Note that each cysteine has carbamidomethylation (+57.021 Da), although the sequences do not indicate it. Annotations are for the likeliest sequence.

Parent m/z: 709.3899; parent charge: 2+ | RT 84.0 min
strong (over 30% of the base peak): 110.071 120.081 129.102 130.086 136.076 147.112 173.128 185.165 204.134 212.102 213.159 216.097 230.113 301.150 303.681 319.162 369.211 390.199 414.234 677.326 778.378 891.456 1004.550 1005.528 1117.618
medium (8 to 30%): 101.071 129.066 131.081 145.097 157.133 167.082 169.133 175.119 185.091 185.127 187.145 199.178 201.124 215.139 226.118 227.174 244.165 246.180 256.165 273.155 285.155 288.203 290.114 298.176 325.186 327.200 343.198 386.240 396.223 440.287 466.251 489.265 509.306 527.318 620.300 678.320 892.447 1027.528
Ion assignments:
* 147.112 = y1 +K
* 204.134 = y2 +G
* 319.162 = y3 +D
* 390.199 = y4 +A
* 489.265 = y5 +V
* 620.300 = y6 +M
* 677.326 = y7 +G
* 778.378 = y8 +T
* 891.456 = y9 +L
* 1004.550 = y10 +I
* 1117.618 = y11 +L
* 230.113 = b3 +ASA
* 301.150 = b4 +A
* 414.234 = b5 +L
* 527.318 = b6 +I
* 129.102 = y1-H2O
* 130.086 = y1-NH3
* 212.102 = b3-H2O
* 396.223 = b5-H2O
* 509.306 = b6-H2O
* 131.081 = a2
* 273.155 = a4
* 386.240 = a5
* 157.133 = internal AL-CO
* 185.127 = internal AL
* 187.145 = internal LT-CO
* 199.178 = internal LI-CO
* 215.139 = internal LT
* 227.174 = internal LI
* 256.165 = internal AAL
* 290.114 = internal TGM
* 343.198 = internal SAAL
Plausible peptides:
- ASAALILTGMVADGK (confidence 0.99)
PTMs: none
Calculated mass: 1416.7647 Da
Mass error: +0.4 ppm
Explained intensity: 60%
Bonds covered: 12 of 14
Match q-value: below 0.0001
Precursor neutral mass: 1416.765 Da

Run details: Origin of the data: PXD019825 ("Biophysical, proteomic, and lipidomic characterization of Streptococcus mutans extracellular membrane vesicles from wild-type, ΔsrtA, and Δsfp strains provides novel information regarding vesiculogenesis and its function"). Material from Streptococcus mutans serotype C was analysed. The protein sample was treated with trypsin for digestion. Acquired on Q Exactive HF.